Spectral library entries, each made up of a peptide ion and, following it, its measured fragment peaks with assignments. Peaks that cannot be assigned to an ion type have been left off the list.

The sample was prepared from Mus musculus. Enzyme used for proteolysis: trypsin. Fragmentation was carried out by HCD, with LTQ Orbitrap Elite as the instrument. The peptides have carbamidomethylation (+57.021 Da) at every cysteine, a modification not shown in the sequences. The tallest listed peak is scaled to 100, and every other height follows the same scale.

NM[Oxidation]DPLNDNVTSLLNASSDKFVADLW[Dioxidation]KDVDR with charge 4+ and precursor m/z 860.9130
BEGIN PEAKS
[175.12,67] = y1
[183.15,30] = int PL-CO
[198.09,24] = b2-CH4SO
[201.12,13] = int VT
[211.14,19] = int PL
[213.09,14] = int DP
[228.13,12] = int LN
[230.08,29] = int ND
[245.06,30] = b2-NH3
[262.08,100] = b2
[313.11,24] = b3-CH4SO
[325.19,17] = int PLN
[344.12,15] = int NDN
[360.08,15] = b3-NH3
[377.11,68] = b3
[389.21,42] = y3
[440.21,28] = int DPLN
[482.25,13] = y7(2+)
[504.24,19] = y4
[587.25,21] = b5
[632.33,16] = y5
[653.33,18] = int PLNDNV
[701.28,12] = b6
[762.39,20] = y12(2+)
[816.31,13] = b7
[850.40,15] = y6
[863.42,15] = y14(2+)
[906.94,37] = y15(2+)
[930.36,27] = b8
[942.45,33] = y16(2+)
[963.49,34] = y7
[990.97,18] = y17-NH3(2+)
[999.48,98] = y17(2+)
[1022.18,23] = y27(3+)
[1047.50,13] = y18-NH3(2+)
[1056.02,65] = y18(2+)
[1078.51,20] = y8
[1112.56,25] = y19(2+)
[1149.55,42] = y9
[1156.08,39] = y20(2+)
[1198.09,14] = y21-NH3(2+)
[1206.60,68] = y21(2+)
[1248.62,27] = y10
[1395.68,24] = y11
[1427.69,15] = y25(2+)
END PEAKS
Probability: 0.90